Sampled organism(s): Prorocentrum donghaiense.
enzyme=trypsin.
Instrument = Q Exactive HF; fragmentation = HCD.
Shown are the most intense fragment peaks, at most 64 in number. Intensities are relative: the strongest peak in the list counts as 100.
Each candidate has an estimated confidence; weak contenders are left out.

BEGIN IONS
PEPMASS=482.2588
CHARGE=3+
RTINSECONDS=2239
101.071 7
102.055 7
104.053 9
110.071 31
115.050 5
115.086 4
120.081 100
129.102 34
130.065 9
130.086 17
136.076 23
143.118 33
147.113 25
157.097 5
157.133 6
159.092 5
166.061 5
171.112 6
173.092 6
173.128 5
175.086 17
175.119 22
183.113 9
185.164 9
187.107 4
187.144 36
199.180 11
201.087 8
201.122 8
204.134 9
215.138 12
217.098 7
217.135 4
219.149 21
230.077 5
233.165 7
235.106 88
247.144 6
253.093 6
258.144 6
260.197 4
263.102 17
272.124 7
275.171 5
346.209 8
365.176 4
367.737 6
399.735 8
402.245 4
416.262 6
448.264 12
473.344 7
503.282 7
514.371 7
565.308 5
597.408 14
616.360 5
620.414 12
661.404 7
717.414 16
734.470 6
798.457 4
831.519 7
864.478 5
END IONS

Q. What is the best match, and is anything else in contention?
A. DFLSSPHM[Oxidation]IIIR
Match probability: 0.99
Other contenders: -

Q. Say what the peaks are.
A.
120.081: immonium F
235.106: a(2)
110.071: immonium H
175.119: y(1)
263.102: b(2)
597.408: y(5)-CH4SO
448.264: y(7)++
104.053: immonium M
399.735: y(6)++
514.371: y(4)
272.124: internal-SSP
661.404: y(5)
831.519: y(7)-CH4SO
367.737: y(6)-CH4SO++
734.470: y(6)-CH4SO
416.262: y(7)-CH4SO++
798.457: y(6)

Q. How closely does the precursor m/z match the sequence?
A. Referenced to the computed m/z of 482.2588, the error is +0.1 ppm.